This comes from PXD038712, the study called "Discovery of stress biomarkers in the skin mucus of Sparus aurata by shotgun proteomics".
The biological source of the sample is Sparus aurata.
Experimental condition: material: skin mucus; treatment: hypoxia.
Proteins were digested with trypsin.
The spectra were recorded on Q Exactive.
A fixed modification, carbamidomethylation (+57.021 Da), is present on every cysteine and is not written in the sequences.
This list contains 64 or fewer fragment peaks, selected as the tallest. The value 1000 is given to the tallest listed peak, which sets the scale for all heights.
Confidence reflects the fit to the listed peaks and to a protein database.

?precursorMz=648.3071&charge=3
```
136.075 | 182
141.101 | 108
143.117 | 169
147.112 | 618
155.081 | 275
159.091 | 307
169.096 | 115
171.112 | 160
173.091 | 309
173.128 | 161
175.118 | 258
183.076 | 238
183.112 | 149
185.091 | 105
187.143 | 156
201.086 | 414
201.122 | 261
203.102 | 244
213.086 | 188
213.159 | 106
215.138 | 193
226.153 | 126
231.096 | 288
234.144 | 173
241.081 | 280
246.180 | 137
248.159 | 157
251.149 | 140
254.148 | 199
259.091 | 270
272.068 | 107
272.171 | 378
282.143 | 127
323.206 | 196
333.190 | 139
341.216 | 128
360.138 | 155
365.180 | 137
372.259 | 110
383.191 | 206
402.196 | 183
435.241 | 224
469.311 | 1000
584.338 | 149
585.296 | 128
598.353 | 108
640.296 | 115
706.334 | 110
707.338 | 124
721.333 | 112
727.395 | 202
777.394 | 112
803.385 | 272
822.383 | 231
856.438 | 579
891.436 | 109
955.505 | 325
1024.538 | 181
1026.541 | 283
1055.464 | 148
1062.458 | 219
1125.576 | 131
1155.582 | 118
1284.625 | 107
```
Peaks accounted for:
- 147.112: y(1) +K
- 372.259: y(3) +PK
- 469.311: y(4) +P
- 598.353: y(5) +E
- 727.395: y(6) +E
- 856.438: y(7) +E
- 955.505: y(8) +V
- 1026.541: y(9) +A
- 1155.582: y(10) +E
- 1284.625: y(11) +E
- 707.338: y(12)^2 +E
- 822.383: y(14)^2 +TE
- 201.086: b(2) +EA
- 183.076: b(2)-H2O
- 282.143: b(3)-H2O
- 383.191: b(4)-H2O
- 173.091: a(2)
- 323.206: internal PPK
- 360.138: internal TEE
ID: EAVTEEEEAVEEEPPKK
Match confidence: very high, 99%
Modifications: none; Chemical formula: C82H131N19O35; Calculated monoisotopic mass: 1941.9055 Da; Share of listed intensity explained: 41%; Source protein: Nucleolar protein 58 (NOP58, A0A671Z2K8); Order taken from the database: E1-A2, T4-E5, P15-K16